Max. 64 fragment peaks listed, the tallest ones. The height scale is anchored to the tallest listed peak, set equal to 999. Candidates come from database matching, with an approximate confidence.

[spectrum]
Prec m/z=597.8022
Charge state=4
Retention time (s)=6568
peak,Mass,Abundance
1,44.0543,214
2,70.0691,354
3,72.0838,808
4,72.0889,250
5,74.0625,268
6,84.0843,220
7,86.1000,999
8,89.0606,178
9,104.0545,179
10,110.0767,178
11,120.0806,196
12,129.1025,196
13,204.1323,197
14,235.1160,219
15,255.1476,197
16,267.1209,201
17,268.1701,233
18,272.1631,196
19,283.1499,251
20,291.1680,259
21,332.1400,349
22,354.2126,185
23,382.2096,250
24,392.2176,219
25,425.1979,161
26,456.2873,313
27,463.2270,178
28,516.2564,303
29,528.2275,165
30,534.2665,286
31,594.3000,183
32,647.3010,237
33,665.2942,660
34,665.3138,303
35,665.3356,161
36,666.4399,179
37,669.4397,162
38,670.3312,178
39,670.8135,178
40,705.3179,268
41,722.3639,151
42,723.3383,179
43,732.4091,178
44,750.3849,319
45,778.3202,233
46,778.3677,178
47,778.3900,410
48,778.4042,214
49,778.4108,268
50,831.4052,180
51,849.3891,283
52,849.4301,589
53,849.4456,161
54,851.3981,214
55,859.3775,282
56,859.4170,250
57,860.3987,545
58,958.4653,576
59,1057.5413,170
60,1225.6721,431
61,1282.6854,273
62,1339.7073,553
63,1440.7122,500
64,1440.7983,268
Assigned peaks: y1²⁺ +K 74.0625; y2 +G 204.1323; y3 +S 291.1680; y4 +T 392.2176; y6 +AM 594.3000; y7 +Q 722.3639; y8 +H 859.4170; y9 +V 958.4653; y10 +V 1057.5413; y12 +PA 1225.6721; y13 +G 1282.6854; y14 +G 1339.7073; y14²⁺ 670.3312; y15 +T 1440.7122; b2 +HP 235.1160; b4 +DI 463.2270; b5 +A 534.2665; b6 +M 665.3138; b7 +L 778.3900; b8 +A 849.4301; y1-H2O 129.1025; y7-NH3 705.3179; b3-H2O 332.1400; b5-H2O 516.2564; b6-H2O 647.3010; b8-H2O 831.4052; int PAV 268.1701; int AVT 272.1631; imm(M) 104.0545
Top candidate: HPDIAMLAVTGGPAVVHQAMTSGK - 0.99
Mass error: -12.2 ppm
Matched intensity: 46%
Cleavages seen: 19 of 23
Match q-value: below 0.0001
Taxon: Limosilactobacillus reuteri
Neutral mass: 2387.180 Da
Residues the ladder does not order: H1-P2, D3-I4, P13-A14, A19-M20

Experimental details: Recorded for this sample: organism: Lactobacillus reuteri; strain: ATCC 23272; material: cell pellet; time: 60 h growth; medium: MRS broth, anaerobic. Proteolysis: trypsin. Data acquired on TripleTOF 5600.